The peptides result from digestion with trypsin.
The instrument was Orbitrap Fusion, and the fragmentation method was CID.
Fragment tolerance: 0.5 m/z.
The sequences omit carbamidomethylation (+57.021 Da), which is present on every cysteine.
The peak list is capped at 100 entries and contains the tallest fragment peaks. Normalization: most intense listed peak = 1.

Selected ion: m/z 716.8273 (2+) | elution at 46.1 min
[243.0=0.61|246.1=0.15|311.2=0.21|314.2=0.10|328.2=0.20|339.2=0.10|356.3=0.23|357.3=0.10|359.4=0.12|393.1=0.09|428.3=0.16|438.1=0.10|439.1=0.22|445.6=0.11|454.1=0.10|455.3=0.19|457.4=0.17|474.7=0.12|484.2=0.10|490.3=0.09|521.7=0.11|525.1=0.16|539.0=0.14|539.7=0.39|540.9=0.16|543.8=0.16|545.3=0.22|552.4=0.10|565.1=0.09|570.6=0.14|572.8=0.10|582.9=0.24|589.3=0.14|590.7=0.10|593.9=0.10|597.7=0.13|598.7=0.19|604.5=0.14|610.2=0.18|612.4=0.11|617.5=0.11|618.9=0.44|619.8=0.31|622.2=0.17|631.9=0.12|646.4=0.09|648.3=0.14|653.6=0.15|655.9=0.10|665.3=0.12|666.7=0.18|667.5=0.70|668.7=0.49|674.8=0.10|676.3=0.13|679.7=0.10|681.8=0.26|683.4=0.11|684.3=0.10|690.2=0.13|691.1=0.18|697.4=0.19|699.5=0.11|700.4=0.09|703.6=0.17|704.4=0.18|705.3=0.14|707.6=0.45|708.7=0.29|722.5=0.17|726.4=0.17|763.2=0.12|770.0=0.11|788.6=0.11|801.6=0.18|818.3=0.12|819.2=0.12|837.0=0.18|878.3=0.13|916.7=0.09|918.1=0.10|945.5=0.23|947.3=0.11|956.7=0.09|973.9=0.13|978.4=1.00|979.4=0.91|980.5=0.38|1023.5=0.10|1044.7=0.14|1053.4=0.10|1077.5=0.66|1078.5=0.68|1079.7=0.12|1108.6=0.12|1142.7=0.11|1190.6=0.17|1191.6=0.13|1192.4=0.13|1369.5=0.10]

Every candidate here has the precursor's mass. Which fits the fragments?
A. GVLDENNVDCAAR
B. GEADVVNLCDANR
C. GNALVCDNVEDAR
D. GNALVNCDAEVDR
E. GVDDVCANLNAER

The answer is C, GNALVCDNVEDAR.

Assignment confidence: firm, 98%
Peak labels:
978.4,y8+
1077.5,y9+
243.0,b3+
707.6,p-H2O++
356.3,b4+
328.2,a4+
455.3,b5+
1190.6,y10+
246.1,y2+
589.3,y5+
1191.6,y10+ M+1
818.3,y7+
339.2,b4-NH3+
490.3,y4+